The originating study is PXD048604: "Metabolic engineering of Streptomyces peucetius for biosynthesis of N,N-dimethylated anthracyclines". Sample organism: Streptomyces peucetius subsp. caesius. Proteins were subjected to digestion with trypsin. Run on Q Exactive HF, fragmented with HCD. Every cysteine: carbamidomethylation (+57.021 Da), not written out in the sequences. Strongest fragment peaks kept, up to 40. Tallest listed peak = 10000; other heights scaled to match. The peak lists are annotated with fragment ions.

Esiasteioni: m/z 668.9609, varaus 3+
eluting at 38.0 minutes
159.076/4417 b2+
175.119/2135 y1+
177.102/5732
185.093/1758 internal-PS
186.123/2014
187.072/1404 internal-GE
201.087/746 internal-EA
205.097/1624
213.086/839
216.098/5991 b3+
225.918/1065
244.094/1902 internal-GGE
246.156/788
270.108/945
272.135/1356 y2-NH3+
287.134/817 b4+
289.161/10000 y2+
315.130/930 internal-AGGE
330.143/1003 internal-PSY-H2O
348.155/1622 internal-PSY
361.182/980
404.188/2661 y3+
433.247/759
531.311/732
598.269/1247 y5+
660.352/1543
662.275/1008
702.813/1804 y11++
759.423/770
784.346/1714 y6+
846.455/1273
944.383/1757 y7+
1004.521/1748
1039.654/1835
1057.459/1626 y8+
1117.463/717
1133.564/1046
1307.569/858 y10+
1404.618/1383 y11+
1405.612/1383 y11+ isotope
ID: SAGAGGEAPSYICWGHN[+0.9840]NR
How sure: fairly high
Mods: deamidation on N17
Calculated mass: 2003.8544 Da
Explained intensity: 66%
Bonds covered: 12 of 18
Measured neutral mass: 2003.861 Da
Order taken from the database: S1-A2, G5-A8, S10-Y11, G15-H16